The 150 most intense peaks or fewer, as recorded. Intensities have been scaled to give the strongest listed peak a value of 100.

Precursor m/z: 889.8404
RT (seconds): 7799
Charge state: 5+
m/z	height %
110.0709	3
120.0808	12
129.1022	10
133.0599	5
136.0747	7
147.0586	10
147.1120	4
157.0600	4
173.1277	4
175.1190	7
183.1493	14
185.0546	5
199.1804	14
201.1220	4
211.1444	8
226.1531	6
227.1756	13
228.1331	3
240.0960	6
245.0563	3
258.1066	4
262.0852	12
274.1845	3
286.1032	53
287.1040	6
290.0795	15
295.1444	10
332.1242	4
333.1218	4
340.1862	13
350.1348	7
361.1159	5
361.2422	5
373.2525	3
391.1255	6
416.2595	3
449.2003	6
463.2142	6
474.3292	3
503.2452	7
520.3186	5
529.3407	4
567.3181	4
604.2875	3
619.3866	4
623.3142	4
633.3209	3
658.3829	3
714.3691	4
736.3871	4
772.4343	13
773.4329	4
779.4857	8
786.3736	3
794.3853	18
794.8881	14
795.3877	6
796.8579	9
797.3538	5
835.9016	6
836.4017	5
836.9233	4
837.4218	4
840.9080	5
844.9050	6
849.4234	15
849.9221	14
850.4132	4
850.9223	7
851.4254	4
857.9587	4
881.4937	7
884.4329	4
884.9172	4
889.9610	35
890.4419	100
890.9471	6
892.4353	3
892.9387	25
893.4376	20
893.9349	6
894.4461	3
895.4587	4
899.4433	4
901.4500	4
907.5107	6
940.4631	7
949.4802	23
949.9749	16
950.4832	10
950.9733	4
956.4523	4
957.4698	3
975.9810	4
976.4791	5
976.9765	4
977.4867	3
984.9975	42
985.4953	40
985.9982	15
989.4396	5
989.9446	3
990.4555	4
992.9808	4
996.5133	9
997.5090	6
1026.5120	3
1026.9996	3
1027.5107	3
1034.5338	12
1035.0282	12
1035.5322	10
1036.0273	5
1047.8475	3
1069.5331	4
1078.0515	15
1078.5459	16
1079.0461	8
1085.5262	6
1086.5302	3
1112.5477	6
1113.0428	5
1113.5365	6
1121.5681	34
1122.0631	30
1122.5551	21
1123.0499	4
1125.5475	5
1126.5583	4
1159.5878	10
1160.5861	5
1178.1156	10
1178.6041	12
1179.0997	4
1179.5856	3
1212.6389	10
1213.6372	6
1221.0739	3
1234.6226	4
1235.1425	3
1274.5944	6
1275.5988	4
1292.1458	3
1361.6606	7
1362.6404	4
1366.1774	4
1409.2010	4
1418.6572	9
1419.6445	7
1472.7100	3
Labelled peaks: no ion series assigned
Assignment: no reliable match

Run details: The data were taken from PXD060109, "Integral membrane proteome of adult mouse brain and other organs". In terms of species, the sample is from Mus musculus. Experimental condition: genotype: wild type; material: heart; extract: integral membrane fraction (carbonate-extracted); time: adult. Enzyme used for proteolysis: trypsin.